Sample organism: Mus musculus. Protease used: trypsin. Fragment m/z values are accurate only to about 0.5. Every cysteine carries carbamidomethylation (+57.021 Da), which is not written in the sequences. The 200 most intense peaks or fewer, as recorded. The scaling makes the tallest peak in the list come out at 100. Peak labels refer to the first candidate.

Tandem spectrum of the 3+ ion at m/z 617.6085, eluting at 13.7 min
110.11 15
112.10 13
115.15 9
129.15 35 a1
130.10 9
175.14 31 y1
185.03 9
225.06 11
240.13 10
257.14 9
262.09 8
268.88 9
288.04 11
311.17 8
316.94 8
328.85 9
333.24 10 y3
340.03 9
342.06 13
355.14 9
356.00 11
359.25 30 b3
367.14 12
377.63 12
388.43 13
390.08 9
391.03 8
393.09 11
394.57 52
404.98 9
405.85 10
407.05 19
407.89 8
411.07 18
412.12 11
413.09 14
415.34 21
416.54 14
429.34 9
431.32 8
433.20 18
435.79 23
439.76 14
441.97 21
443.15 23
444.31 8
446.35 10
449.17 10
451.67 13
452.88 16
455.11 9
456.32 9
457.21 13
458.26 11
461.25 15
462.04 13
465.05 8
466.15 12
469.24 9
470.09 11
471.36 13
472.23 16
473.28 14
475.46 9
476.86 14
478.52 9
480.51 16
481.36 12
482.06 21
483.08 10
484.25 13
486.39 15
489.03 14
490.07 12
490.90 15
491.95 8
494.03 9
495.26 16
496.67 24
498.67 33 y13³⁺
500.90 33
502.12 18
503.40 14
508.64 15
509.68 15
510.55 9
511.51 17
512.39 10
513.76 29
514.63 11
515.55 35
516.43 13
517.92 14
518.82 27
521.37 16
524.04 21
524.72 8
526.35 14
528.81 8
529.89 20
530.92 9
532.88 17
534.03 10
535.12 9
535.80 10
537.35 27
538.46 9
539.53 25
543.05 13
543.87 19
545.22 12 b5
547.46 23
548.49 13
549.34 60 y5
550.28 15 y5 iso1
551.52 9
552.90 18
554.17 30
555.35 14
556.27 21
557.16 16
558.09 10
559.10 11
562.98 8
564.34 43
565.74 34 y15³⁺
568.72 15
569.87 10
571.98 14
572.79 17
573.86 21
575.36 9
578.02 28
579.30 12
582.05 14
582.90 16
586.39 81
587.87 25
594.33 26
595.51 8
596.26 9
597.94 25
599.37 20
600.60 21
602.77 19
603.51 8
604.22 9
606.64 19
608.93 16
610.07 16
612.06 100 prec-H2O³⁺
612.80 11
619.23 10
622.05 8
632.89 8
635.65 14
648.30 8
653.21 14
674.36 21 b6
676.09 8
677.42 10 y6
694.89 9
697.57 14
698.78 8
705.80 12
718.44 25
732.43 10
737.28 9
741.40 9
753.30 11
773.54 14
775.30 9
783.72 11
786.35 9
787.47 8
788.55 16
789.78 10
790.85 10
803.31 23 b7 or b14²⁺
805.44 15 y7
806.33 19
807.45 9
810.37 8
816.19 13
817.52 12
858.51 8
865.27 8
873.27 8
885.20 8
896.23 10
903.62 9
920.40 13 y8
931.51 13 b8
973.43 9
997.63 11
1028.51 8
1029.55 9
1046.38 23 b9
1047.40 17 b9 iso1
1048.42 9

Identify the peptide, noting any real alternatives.
RSDGEEEQDQKSESAR
Match probability: 99%

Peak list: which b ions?
b3, b5, b6, b8 and b9.

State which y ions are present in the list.
y1, y3, y5, y6, y7, y8, y13 and y15.

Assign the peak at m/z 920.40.
What appears at m/z 920.40 is y8, namely the last 8 residues (DQKSESAR), charge 1+.